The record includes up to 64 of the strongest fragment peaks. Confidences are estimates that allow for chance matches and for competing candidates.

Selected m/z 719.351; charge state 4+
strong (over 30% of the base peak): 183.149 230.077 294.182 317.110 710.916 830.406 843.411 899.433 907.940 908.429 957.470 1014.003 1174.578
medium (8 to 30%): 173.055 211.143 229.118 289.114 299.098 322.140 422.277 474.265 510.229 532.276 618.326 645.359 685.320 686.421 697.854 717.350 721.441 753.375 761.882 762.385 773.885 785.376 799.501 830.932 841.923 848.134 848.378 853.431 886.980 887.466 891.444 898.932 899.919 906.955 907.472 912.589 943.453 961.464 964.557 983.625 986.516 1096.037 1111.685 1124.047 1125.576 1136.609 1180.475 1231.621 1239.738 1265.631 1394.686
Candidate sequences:
1. DGGSPITGYLVEYQEEGDKDWIKFK (almost certain)
Modified residues: none; Elemental formula: C131H192N30O43; Calculated mass: 2873.3760 Da; Cleavages seen: 17 of 24; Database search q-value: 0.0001; From protein: Titin (Ttn, A2ASS6); Location: 19225-19249; Species: Mus musculus; Neutral mass: 2873.375 Da
Fragment annotation:
173.055: b2
183.149: internal PI-CO
211.143: internal PI
229.118: internal VE
230.077: b3
289.114: a4
294.182: y2
299.098: b4-H2O
317.110: b4
322.140: internal TGY
422.277: y3
474.265: y7-NH3++
532.276: internal PITGY
645.359: internal PITGYL
685.320: b8
697.854: y11++
721.441: y5
753.375: y12-NH3++
761.882: y12++
762.385: y12++ M+1
843.411: y13++
848.378: b9
853.431: y21+++
898.932: y14-H2O++
899.433: y14-H2O++ M+1
907.940: y14++
943.453: b10-H2O
957.470: y15++
961.464: b10
964.557: y7
1014.003: y16++
1124.047: y18++
1136.609: y9
1174.578: y19++
1394.686: y11
Probable co-eluting peptide: QAGAQALILVGLER, charge 2, m/z 719.92; its peaks: y6 686.421, y7 799.501, y8 912.589, y9 983.625, y10 1111.685, y12 1239.738

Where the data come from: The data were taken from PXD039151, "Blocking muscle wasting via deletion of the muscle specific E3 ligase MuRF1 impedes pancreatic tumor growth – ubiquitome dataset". The biological material was derived from Mus musculus. Tibialis anterior muscles pooled per group (3-6 mice), proteins extracted and trypsin digested, diGly (K-ε-GG) peptides enriched with the PTMScan Ubiquitin Remnant Motif kit, LC-MS/MS on Orbitrap Fusion Lumos. Recorded for this sample: material: tibialis anterior muscle (pooled); extract: diGly (K-ε-GG) ubiquitin remnant peptide enrichment. Protease used: trypsin. Instrument: Orbitrap Fusion Lumos; fragmentation: HCD.